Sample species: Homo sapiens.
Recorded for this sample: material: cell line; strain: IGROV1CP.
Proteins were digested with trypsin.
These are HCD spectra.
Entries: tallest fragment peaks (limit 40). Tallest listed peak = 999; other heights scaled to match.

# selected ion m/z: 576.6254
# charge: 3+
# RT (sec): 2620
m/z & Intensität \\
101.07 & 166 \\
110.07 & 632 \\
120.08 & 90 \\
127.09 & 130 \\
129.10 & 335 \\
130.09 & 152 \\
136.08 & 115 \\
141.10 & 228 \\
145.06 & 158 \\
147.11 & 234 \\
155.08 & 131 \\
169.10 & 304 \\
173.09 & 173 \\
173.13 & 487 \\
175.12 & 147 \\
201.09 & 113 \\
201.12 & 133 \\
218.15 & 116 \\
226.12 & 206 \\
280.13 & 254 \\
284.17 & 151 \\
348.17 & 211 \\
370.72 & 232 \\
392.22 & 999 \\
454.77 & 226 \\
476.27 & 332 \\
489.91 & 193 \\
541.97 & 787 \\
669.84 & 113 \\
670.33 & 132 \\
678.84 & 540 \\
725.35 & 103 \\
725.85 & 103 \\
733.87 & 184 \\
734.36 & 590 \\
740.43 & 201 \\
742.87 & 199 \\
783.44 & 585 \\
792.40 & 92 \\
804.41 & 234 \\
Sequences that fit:
1. [+43.0058]-TVQGSGHQEHINIHK, 0.90
PTMs: carbamylation on the N-terminus
Molecular formula: C72H114N26O24
Error: +2.6 ppm
Protein match: Src substrate cortactin (CTTN, Q14247)
Position in protein: 43-57
Order not fixed by the main ion series: G4-I13
Marked peaks:
mz,ion
101.07,imm Q
110.07,imm H
129.10,y1-18
130.09,y1-17
145.06,b1
147.11,y1
226.12,b2-18
284.17,y2
669.84,y12-18(2+)
670.33,y12-17(2+)
678.84,y12(2+)
733.87,y13-18(2+)
734.36,y13-17(2+)
742.87,y13(2+)
792.40,y14(2+)